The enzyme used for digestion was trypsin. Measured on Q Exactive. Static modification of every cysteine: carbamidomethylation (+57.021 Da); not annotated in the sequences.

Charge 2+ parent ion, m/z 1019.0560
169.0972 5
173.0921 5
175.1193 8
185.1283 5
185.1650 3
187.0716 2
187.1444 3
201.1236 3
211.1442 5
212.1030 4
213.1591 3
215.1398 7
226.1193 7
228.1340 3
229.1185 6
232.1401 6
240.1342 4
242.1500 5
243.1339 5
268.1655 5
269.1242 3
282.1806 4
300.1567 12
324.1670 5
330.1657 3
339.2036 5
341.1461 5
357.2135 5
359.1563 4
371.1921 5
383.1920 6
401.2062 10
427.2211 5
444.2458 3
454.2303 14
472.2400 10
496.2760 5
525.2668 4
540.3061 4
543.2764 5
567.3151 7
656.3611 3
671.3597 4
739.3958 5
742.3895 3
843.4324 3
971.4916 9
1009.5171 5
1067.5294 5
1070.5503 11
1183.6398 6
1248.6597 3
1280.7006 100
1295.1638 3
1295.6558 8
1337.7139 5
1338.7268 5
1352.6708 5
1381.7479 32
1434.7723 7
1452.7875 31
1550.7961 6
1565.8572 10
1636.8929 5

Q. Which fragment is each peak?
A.
* 173.0921 = b(2)
* 175.1193 = y(1)
* 185.1283 = internal-AL
* 185.1650 = internal-IV-CO
* 187.0716 = internal-DA
* 187.1444 = internal-TL-CO
* 201.1236 = internal-LD-CO
* 211.1442 = internal-PI
* 213.1591 = internal-IV
* 215.1398 = internal-TL
* 228.1340 = internal-VQ
* 229.1185 = internal-LD
* 268.1655 = b(3)-H2O
* 300.1567 = internal-LDA
* 330.1657 = internal-TLD
* 357.2135 = internal-ALAT
* 371.1921 = internal-DALA
* 383.1920 = b(4)-H2O
* 401.2062 = b(4)
* 444.2458 = a(5)
* 454.2303 = b(5)-H2O
* 472.2400 = b(5)
* 567.3151 = b(6)-H2O
* 656.3611 = b(7)
* 671.3597 = y(5)
* 739.3958 = b(8)-H2O
* 742.3895 = y(6)
* 843.4324 = y(7)
* 971.4916 = y(8)
* 1070.5503 = y(9)
* 1183.6398 = y(10)
* 1280.7006 = y(11)
* 1381.7479 = y(12)
* 1434.7723 = y(13)-H2O
* 1452.7875 = y(13)
* 1565.8572 = y(14)
* 1636.8929 = y(15)

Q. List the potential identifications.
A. ATLDALATPIVQTATFTFR (confidence 0.99)

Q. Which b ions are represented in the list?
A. b2, b4, b5 and b7.

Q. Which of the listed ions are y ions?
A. y1, y5, y6, y7, y8, y9, y10, y11, y12, y13, y14 and y15.

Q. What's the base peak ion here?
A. m/z 1280.7006 = y(11); the last 11 residues (PIVQTATFTFR), charge 1+.

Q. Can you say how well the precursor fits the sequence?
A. The computed m/z is 1019.0544; the error is therefore +1.6 ppm.